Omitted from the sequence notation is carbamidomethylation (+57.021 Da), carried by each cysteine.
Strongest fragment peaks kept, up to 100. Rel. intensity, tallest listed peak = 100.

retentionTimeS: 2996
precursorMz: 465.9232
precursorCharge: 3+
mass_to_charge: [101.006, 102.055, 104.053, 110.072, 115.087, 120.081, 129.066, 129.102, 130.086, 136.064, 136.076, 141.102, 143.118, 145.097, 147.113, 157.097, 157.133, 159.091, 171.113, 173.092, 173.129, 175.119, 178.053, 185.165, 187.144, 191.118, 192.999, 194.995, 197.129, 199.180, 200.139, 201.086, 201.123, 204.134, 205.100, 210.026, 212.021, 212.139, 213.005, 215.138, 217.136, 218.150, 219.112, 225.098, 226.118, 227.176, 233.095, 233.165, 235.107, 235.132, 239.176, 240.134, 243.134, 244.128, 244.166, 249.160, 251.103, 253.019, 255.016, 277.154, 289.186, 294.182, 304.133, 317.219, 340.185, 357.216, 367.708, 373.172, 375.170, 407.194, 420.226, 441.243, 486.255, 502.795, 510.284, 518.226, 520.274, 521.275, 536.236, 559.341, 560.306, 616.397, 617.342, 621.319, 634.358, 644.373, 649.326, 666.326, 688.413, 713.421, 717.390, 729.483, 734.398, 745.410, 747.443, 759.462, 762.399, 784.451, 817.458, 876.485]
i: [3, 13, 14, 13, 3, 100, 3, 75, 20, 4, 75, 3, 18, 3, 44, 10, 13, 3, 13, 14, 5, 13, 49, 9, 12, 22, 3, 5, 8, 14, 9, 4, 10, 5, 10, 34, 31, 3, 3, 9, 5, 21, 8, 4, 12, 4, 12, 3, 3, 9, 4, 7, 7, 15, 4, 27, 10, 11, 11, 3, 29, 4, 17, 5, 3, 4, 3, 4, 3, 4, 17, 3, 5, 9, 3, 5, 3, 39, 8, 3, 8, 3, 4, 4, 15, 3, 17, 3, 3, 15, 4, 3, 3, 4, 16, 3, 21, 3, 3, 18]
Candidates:
- LYDKELITMAAK (99%)
Modified residues: none
Monoisotopic mass: 1394.7479 Da
Error: -0.1 ppm
Backbone bonds with an ion: 10 of 11
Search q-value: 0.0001
Stretches of unproven order: L1-Y2
Matched peaks: 102.055 -> imm. E, 104.053 -> imm. M, 129.102 -> y1-H2O, 130.086 -> y1-NH3, 136.076 -> imm. Y, 145.097 -> y3 2+, 147.113 -> y1, 200.139 -> y2-H2O, 201.123 -> y2-NH3, 218.150 -> y2, 249.160 -> a2, 277.154 -> b2, 289.186 -> y3, 304.133 -> int. TMA, 373.172 -> int. DKE, 375.170 -> int. TMAA, 407.194 -> int. YDK, 420.226 -> y4, 486.255 -> int. DKEL, 502.795 -> y9 2+, 520.274 -> b4, 521.275 -> y5, 536.236 -> int. YDKE, 560.306 -> y10 2+, 634.358 -> y6, 747.443 -> y7, 762.399 -> b6, 876.485 -> y8

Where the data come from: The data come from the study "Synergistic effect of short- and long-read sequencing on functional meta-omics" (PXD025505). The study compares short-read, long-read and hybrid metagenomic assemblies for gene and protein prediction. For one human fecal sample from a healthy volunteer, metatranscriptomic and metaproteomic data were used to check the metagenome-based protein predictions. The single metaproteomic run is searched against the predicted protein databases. Enzyme: trypsin. Spectrometer: Q Exactive HF.